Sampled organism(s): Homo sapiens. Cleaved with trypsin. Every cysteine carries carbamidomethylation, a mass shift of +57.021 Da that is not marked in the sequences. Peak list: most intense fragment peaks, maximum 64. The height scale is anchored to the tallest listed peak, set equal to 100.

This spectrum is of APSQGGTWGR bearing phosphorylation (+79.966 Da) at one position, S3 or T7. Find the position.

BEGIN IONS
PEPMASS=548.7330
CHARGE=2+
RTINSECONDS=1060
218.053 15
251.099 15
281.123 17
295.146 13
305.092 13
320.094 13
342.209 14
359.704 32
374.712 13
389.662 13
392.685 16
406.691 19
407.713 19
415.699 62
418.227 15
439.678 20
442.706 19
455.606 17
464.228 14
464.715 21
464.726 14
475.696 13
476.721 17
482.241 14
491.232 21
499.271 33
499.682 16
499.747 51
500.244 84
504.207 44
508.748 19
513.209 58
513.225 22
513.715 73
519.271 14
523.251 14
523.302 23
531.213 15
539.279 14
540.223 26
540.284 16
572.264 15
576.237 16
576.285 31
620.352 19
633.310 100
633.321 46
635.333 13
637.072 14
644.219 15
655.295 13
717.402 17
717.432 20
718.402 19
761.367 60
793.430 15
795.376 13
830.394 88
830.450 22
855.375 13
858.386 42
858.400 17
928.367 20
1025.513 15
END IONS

The modification is assigned to S3: APS[+79.9663]QGGTWGR. S3 accounts for y5 at 576.285, y6 at 633.310 and y7 at 761.367, which T7 cannot do.

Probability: 0.99
Peak annotations:
  633.310 y6
  830.394 y8-H3PO4
  513.715 y9²⁺ isotope
  415.699 y8-H3PO4²⁺
  761.367 y7
  513.209 y9²⁺
  499.747 parent-H3PO4²⁺
  504.207 y9-H2O²⁺
  576.285 y5
  540.223 parent-NH3²⁺
  928.367 y8
  418.227 y3
  464.726 y9-H3PO4²⁺ isotope
  464.228 y9-H3PO4²⁺
  519.271 y4